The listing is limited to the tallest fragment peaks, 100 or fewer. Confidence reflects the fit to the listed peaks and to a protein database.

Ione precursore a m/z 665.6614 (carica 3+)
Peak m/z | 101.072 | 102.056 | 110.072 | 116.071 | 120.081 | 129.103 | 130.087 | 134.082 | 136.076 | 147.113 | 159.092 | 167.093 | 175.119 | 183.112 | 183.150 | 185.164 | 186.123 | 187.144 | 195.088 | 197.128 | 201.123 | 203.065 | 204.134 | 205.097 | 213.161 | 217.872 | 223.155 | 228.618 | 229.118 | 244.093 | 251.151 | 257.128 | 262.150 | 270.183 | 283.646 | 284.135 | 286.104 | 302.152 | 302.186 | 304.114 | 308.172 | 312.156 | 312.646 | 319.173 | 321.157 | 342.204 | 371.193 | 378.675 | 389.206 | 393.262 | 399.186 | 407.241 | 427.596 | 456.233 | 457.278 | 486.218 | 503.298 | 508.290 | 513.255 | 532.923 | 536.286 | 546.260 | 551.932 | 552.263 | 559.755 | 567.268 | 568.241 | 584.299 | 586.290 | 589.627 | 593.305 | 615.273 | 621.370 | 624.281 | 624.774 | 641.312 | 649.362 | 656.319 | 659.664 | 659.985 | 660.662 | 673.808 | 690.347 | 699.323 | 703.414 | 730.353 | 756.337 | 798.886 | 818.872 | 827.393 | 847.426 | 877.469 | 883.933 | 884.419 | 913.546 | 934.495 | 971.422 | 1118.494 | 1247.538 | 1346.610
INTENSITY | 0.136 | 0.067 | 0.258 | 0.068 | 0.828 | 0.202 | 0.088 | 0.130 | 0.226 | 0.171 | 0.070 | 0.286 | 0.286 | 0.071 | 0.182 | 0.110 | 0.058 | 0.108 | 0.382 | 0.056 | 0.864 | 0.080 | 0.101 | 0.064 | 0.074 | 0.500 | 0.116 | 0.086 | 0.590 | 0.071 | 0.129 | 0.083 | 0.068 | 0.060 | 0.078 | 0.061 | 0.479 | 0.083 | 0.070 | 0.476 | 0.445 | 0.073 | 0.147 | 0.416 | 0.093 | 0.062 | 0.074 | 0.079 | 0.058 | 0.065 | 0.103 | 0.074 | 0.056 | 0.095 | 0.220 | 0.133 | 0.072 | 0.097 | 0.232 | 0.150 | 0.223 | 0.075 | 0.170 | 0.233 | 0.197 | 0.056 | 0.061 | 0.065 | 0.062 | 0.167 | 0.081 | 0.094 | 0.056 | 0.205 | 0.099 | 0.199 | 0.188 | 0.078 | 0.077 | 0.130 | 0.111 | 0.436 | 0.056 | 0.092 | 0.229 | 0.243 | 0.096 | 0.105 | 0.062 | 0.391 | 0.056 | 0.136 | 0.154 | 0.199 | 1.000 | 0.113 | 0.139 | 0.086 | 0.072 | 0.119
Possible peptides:
1) DLIGHIVEFSQDQH[Carbamidomethyl]GSR | moderate, 70%
2) something else | very low, 30%
Ions assigned: 101.07 -> immonium Q; 102.06 -> immonium E; 110.07 -> immonium H; 120.08 -> immonium F; 167.09 -> internal GH-CO; 175.12 -> y(1); 185.16 -> internal IV-CO; 195.09 -> internal GH; 201.12 -> a(2); 213.16 -> internal IV; 223.16 -> internal HI-CO; 229.12 -> b(2); 244.09 -> internal QD; 251.15 -> internal HI; 257.13 -> y(4)^2+; 262.15 -> y(2); 308.17 -> internal IGH; 312.16 -> y(5)-H2O^2+; 312.65 -> y(5)-NH3^2+; 319.17 -> y(3); 321.16 -> y(5)^2+; 342.20 -> b(3); 378.68 -> y(6)^2+; 407.24 -> internal GHIV; 486.22 -> y(8)^2+; 508.29 -> a(5); 513.26 -> y(4); 536.29 -> b(5); 551.93 -> y(14)^3+; 552.26 -> y(14)^3+ isotope; 559.76 -> y(9)^2+; 589.63 -> y(15)^3+; 615.27 -> y(10)-H2O^2+; 621.37 -> a(6); 624.28 -> y(10)^2+; 641.31 -> y(5); 649.36 -> b(6); 659.66 -> precursor-H2O^3+; 659.99 -> precursor-NH3^3+; 673.81 -> y(11)^2+; 730.35 -> y(12)^2+; 756.34 -> y(6); 798.89 -> y(13)^2+; 818.87 -> y(14)-NH3^2+; 827.39 -> y(14)^2+; 877.47 -> b(8); 883.93 -> y(15)^2+; 971.42 -> y(8); 1118.49 -> y(9); 1247.54 -> y(10); 1346.61 -> y(11)

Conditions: The biological source of the sample is Homo sapiens. Conditions of this sample: material: CD4+ T helper cells (TH0 culture); treatment: UV crosslinking; extract: oligo-dT RNA interactome capture eluate, RNase treated. Protein digestion was performed with trypsin. Spectra were recorded on Q Exactive HF using HCD fragmentation.